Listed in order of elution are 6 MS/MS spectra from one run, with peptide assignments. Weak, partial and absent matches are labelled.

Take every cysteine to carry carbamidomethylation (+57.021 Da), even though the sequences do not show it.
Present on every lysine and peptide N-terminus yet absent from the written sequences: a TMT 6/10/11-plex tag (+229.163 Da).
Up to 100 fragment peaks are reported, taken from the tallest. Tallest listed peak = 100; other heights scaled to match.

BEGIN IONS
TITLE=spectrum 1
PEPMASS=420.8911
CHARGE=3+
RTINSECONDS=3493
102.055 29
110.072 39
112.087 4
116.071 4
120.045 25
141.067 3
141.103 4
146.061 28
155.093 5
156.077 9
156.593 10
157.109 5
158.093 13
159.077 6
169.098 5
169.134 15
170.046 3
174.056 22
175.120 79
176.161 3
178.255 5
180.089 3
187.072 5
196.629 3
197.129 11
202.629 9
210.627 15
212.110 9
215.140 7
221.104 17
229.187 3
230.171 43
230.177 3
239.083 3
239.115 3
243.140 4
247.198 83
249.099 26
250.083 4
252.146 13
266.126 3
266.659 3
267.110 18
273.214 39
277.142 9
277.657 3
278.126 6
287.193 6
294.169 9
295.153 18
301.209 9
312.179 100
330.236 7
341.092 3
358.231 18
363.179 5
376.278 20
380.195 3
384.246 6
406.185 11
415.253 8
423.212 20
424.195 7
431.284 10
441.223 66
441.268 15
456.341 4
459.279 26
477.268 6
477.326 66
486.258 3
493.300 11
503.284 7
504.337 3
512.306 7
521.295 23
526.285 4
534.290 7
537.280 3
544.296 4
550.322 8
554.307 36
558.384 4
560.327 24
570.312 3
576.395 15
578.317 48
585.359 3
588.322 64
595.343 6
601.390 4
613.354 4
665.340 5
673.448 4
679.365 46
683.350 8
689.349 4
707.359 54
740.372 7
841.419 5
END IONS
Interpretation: W(+3.99)TGEIEHR
ID confidence: 90%
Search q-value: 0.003; Species: Desulfitobacterium hafniense; Neutral mass: 1259.651 Da; Order taken from the database: none
Peak labels: 175.120 y1 +R, 312.179 y2 +H, 156.593 y2^2, 441.223 y3 +E, 554.307 y4 +I, 277.657 y4^2, 683.350 y5 +E, 740.372 y6 +G, 841.419 y7 +T, 521.295 b2 +W(+3.99)T, 578.317 b3 +G, 707.359 b4 +E, 157.109 y1-H2O, 158.093 y1-NH3, 294.169 y2-H2O, 295.153 y2-NH3, 423.212 y3-H2O, 424.195 y3-NH3, 212.110 y3-H2O^2, 537.280 y4-NH3, 665.340 y5-H2O, 503.284 b2-H2O, 689.349 b4-H2O, 493.300 a2, 550.322 a3, 679.365 a4, 380.195 IEH internal, 102.055 Imm-E, 110.072 Imm-H, 112.087 Imm-R-NH3, 230.171 tag ion

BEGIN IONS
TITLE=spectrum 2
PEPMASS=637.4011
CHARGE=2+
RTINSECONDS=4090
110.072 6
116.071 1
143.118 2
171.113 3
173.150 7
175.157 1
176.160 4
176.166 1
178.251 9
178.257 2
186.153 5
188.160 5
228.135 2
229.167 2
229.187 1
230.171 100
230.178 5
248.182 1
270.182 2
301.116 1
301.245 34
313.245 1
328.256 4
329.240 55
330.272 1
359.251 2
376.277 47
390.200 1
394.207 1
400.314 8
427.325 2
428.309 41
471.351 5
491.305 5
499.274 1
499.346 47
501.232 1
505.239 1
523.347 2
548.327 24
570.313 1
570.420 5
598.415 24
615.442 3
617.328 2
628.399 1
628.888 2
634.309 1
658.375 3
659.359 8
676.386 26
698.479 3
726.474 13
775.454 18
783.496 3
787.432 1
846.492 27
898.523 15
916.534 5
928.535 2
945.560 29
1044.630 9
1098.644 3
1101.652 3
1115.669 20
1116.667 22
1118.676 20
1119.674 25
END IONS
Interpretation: VVAVQGDK
ID confidence: 99%
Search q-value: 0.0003; Species: Desulfitobacterium hafniense; Neutral mass: 1272.788 Da; Order taken from the database: none
Peak labels: 376.277 y1 +K, 491.305 y2 +D, 548.327 y3 +G, 676.386 y4 +Q, 775.454 y5 +V, 846.492 y6 +A, 945.560 y7 +V, 329.240 b1 +V, 428.309 b2 +V, 499.346 b3 +A, 598.415 b4 +V, 726.474 b5 +Q, 783.496 b6 +G, 898.523 b7 +D, 359.251 y1-NH3, 658.375 y4-H2O, 659.359 y4-NH3, 928.535 y7-NH3, 301.245 a1, 400.314 a2, 471.351 a3, 570.420 a4, 698.479 a5, 628.399 precursor-H2O^2, 628.888 precursor-NH3^2, 143.118 VA-CO internal, 171.113 VA internal, 228.135 VQ internal, 270.182 VAV internal, 301.116 QGD internal, 230.171 tag ion

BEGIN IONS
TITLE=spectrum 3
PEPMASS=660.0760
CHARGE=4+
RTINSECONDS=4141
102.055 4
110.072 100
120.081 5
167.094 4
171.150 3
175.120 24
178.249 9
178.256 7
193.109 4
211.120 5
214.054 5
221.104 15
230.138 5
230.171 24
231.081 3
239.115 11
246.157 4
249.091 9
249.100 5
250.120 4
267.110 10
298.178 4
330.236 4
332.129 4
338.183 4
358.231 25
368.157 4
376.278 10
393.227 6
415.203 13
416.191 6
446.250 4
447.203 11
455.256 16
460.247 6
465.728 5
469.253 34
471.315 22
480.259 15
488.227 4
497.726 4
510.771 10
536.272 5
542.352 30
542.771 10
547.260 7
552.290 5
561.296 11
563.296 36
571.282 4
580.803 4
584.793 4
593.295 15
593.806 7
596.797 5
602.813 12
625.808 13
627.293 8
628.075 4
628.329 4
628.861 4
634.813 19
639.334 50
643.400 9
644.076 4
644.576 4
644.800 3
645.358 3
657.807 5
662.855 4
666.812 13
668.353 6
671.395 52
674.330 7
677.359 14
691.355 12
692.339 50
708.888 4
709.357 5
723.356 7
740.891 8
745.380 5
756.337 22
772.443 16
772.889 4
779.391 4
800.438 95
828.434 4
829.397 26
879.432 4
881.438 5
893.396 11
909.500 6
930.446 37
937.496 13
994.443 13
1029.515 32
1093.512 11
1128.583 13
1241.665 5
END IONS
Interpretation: QLAEEHMTM(+31.99)IVVTHEM(+15.99)SFAR
ID confidence: 50%
Next best: QLAEEHM(+31.99)TMIVVTHEM(+15.99)SFAR, probability 40%
Species: Desulfitobacterium hafniense; Neutral mass: 2636.275 Da
Peak labels for the first candidate: 175.120 y1 +R, 246.157 y2 +A, 393.227 y3 +F, 480.259 y4 +S, 627.293 y5 +M(+15.99), 756.337 y6 +E, 893.396 y7 +H, 447.203 y7^2, 994.443 y8 +T, 497.726 y8^2, 1093.512 y9 +V, 547.260 y9^2, 596.797 y10^2 +V, 358.231 b1 +Q, 471.315 b2 +L, 542.352 b3 +A, 671.395 b4 +E, 800.438 b5 +E, 937.496 b6 +H, 469.253 b6^2, 666.812 b9^2 +MTM(+31.99), 723.356 b10^2 +I, 772.889 b11^2 +V, 563.296 y5-CH4SO, 692.339 y6-CH4SO, 829.397 y7-CH4SO, 415.203 y7-CH4SO^2, 930.446 y8-CH4SO, 465.728 y8-CH4SO^2, 1029.515 y9-CH4SO, 1128.583 y10-CH4SO, 1241.665 y11-CH4SO, 460.247 b6-H2O^2, 657.807 b9-H2O^2, 330.236 a1, 643.400 a4, 772.443 a5, 909.500 a6, 644.076 precursor-CH4SO^4, 211.120 TH-CO internal, 221.104 TH-H2O internal, 239.115 TH internal, 249.100 EH-H2O internal, 267.110 EH internal, 338.183 VTH internal, 368.157 THE internal, 102.055 Imm-E, 110.072 Imm-H, 120.081 Imm-F, 230.171 tag ion

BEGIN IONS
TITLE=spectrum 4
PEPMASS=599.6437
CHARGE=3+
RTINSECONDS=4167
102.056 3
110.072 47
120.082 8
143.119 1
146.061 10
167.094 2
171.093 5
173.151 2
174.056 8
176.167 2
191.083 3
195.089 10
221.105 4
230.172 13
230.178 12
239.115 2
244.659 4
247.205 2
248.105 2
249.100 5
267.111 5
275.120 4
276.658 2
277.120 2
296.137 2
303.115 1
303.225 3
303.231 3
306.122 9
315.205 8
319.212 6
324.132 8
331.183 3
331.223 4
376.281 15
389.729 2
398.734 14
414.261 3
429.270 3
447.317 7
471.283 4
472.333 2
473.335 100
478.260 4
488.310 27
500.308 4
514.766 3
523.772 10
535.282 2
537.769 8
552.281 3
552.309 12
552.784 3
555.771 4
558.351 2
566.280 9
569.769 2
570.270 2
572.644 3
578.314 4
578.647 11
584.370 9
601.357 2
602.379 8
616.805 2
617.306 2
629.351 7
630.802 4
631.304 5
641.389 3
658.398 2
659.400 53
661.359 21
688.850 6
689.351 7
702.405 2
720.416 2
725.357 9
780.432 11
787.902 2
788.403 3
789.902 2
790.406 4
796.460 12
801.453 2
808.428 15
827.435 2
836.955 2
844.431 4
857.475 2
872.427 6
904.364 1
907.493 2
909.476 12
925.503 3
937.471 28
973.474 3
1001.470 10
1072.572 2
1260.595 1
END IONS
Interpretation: TM(+15.99)GW(+3.99)FEHGEPK
ID confidence: 90%
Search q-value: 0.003; Species: Desulfitobacterium hafniense; Neutral mass: 1795.909 Da; Order taken from the database: none
Peak labels: 376.281 y1 +K, 473.335 y2 +P, 602.379 y3 +E, 659.400 y4 +G, 796.460 y5 +H, 398.734 y5^2, 925.503 y6 +E, 1072.572 y7 +F, 331.223 b1 +T, 478.260 b2 +M(+15.99), 535.282 b3 +G, 725.357 b4 +W(+3.99), 872.427 b5 +F, 1001.470 b6 +E, 569.769 b7^2 +H, 584.370 y3-H2O, 641.389 y4-H2O, 389.729 y5-H2O^2, 907.493 y6-H2O, 414.261 b2-CH4SO, 471.283 b3-CH4SO, 661.359 b4-CH4SO, 808.428 b5-CH4SO, 937.471 b6-CH4SO, 1260.595 b9-CH4SO, 303.225 a1, 844.431 a5, 973.474 a6, 578.314 precursor-CH4SO^3, 167.094 HG-CO internal, 195.089 HG internal, 239.115 EH-CO internal, 248.105 GW(+3.99) internal, 249.100 EH-H2O internal, 267.111 EH internal, 277.120 FE internal, 306.122 EHG-H2O internal, 324.132 EHG internal, 102.056 Imm-E, 110.072 Imm-H, 120.082 Imm-F, 230.172 tag ion, 570.270 b7^2 13C

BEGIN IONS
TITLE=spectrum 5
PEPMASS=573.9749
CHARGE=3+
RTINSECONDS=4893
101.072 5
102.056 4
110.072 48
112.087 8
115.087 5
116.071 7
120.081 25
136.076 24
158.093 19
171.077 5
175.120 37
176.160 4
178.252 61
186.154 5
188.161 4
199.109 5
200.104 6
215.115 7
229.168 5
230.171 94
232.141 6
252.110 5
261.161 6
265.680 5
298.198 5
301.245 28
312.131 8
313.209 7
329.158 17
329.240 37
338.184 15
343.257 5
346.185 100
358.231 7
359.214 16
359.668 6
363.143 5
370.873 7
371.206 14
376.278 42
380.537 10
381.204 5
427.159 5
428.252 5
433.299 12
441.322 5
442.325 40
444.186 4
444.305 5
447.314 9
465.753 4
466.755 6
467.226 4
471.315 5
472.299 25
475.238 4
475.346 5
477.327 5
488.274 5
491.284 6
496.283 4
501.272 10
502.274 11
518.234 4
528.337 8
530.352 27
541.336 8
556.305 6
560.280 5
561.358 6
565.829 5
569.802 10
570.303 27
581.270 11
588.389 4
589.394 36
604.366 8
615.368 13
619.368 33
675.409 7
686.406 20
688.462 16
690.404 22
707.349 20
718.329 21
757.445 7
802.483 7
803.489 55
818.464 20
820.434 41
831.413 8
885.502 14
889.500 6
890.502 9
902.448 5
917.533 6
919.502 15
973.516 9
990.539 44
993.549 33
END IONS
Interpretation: ELFAQAIHNEYR
ID confidence: 99%
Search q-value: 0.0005; Species: Desulfitobacterium hafniense; Neutral mass: 1718.903 Da; Order taken from the database: none
Peak labels: 175.120 y1 +R, 338.184 y2 +Y, 467.226 y3 +E, 581.270 y4 +N, 718.329 y5 +H, 359.668 y5^2, 831.413 y6 +I, 902.448 y7 +A, 359.214 b1 +E, 472.299 b2 +L, 619.368 b3 +F, 690.404 b4 +A, 818.464 b5 +Q, 889.500 b6 +A, 158.093 y1-NH3, 444.305 a2, 101.072 Imm-Q, 102.056 Imm-E, 110.072 Imm-H, 112.087 Imm-R-NH3, 120.081 Imm-F, 136.076 Imm-Y, 230.171 tag ion

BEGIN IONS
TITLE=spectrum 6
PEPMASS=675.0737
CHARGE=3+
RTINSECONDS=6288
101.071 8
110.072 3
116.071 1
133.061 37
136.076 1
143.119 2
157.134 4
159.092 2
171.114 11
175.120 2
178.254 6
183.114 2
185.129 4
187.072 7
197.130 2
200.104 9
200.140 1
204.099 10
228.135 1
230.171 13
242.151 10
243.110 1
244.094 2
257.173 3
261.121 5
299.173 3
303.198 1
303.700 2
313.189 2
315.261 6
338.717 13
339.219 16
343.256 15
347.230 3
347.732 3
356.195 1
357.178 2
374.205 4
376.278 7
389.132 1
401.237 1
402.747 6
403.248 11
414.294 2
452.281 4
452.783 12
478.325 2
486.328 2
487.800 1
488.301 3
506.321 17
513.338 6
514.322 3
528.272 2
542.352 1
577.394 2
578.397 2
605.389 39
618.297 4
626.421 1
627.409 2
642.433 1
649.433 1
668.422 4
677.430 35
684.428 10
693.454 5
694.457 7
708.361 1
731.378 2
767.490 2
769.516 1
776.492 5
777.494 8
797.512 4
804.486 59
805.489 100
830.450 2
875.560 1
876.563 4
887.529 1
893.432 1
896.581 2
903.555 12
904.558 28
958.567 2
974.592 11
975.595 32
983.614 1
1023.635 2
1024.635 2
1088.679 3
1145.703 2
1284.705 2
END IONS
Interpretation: GNLIGIVSEGDLLHK
ID confidence: 90%
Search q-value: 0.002; Species: Desulfitobacterium hafniense; Neutral mass: 2022.199 Da; Order taken from the database: G1-N2, E9-D11
Peak labels: 376.278 y1 +K, 513.338 y2 +H, 257.173 y2^2, 626.421 y3 +L, 401.237 b2 +GN, 514.322 b3 +L, 627.409 b4 +I, 684.428 b5 +G, 797.512 b6 +I, 896.581 b7 +V, 983.614 b8 +S, 1284.705 b11 +EGD, 486.328 a3, 769.516 a6, 110.072 Imm-H, 230.171 tag ion

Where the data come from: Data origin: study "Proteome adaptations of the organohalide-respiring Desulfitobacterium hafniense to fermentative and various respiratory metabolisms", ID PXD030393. Taxonomy: Desulfitobacterium hafniense DCB-2. Experimental condition: strain: DCB-2; material: cells; extract: OFF-Gel peptide fraction; fraction: 05. The enzyme used for digestion was trypsin. Data were collected with HCD fragmentation on Orbitrap Fusion Lumos.